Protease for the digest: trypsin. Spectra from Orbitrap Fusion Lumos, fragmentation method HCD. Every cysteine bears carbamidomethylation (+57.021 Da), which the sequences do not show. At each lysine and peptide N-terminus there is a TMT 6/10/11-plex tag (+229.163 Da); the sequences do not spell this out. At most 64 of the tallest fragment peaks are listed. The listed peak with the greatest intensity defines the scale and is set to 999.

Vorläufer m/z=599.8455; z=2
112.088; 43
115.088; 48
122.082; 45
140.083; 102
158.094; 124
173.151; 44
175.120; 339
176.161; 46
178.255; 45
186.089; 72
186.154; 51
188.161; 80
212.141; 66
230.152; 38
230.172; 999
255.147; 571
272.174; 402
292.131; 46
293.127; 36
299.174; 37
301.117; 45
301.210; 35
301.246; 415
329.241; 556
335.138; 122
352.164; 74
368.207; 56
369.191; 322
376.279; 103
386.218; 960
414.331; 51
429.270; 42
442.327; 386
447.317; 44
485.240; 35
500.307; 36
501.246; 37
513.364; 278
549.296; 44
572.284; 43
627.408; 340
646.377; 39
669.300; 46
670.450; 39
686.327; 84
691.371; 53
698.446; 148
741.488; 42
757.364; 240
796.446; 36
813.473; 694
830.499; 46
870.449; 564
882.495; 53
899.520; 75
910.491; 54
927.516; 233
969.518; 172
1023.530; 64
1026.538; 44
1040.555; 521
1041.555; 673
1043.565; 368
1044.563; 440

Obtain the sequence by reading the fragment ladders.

At charge 2+, a precursor m/z of 599.8455 gives a neutral mass of 1197.676 Da.

Starting from water plus a proton (19.018), the y series reads from the C-terminus:
y1 175.120: +156.102 = R
y2 272.174: +97.054 = P
y3 386.218: +114.044 = N
y4 501.246: +115.028 = D
y5 572.284: +71.038 = A
y6 686.327: +114.043 = N
y7 757.364: +71.037 = A
y8 870.449: +113.085 = L/I
Delta mass, final y ion to intact peptide (MH+): 328.23 = V with the terminal +229.16

Reading the b ions from the N-terminus, with a proton (1.007) as the start:
b1 329.241: +328.234 = V with the terminal +229.16
b2 442.327: +113.086 = L/I
b3 513.364: +71.037 = A
b4 627.408: +114.044 = N
b5 698.446: +71.038 = A
b6 813.473: +115.027 = D
b7 927.516: +114.043 = N
Step from the last b ion to MH+ less water: 253.16 = possibly P + R

Matched to VLANADNPR, 1197.667 Da calc. Note that the steps do not separate L from I.

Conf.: very high
Marked peaks: {"175.120": "y1", "272.174": "y2", "386.218": "y3", "501.246": "y4", "572.284": "y5", "686.327": "y6", "757.364": "y7", "870.449": "y8", "329.241": "b1", "442.327": "b2", "513.364": "b3", "627.408": "b4", "698.446": "b5", "813.473": "b6", "927.516": "b7", "158.094": "y1-NH3", "255.147": "y2-NH3", "368.207": "y3-H2O", "369.191": "y3-NH3", "669.300": "y6-NH3", "796.446": "b6-NH3", "910.491": "b7-NH3", "301.246": "a1", "414.331": "a2", "670.450": "a5", "899.520": "a7", "186.089": "int(AN)", "299.174": "int(LAN)", "301.117": "int(NAD)", "112.088": "R-NH3 immonium", "230.172": "whole tag"}